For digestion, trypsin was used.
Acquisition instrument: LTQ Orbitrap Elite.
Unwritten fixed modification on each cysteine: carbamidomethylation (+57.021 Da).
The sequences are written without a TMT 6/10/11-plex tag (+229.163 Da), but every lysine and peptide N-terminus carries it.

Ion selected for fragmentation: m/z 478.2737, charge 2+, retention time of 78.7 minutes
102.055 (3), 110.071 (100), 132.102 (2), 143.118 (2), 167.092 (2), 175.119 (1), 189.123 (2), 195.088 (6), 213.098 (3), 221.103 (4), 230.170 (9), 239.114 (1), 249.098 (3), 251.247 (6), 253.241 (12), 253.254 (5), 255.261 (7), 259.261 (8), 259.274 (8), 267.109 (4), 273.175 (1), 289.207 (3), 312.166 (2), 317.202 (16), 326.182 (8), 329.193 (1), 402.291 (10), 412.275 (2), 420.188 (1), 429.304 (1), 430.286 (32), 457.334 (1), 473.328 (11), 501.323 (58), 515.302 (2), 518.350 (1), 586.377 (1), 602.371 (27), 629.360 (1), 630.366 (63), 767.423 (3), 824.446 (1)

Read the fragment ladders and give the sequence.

Neutral mass 954.533 Da (precursor m/z 478.2737, 2+).

y series, reading in from the C-terminus, initial value water plus a proton (19.018):
y1 132.102: +113.084 = L/I
y2 189.123: +57.021 = G
y3 326.182: +137.059 = H
Going from the last y ion to the whole peptide (MH+): 629.36 = unidentified residues

With a proton (1.007) as the starting point, the b ladder from the N-terminus reads:
b1 317.202: +316.195 = S with the terminal +229.16
b2 430.286: +113.084 = L/I
b3 501.323: +71.037 = A
b4 630.366: +129.043 = E
b5 767.423: +137.057 = H
b6 824.446: +57.023 = G
Difference between MH+ less water and the last b ion: 113.08 = L/I

The sequence assigned to this spectrum is SLAEHGL, and its computed mass is 954.534 Da. Caveat: nothing in these steps tells L from I.

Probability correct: 98%
Assigned peaks:
| m/z | ion |
|---|---|
| 132.102 | y1+ |
| 189.123 | y2+ |
| 326.182 | y3+ |
| 317.202 | b1+ |
| 430.286 | b2+ |
| 501.323 | b3+ |
| 630.366 | b4+ |
| 767.423 | b5+ |
| 824.446 | b6+ |
| 412.275 | b2-H2O+ |
| 289.207 | a1+ |
| 402.291 | a2+ |
| 473.328 | a3+ |
| 602.371 | a4+ |
| 167.092 | HG-CO internal |
| 195.088 | HG internal |
| 239.114 | EH-CO internal |
| 249.098 | EH-H2O internal |
| 267.109 | EH internal |
| 102.055 | imm. E |
| 110.071 | imm. H |
| 230.170 | whole tag |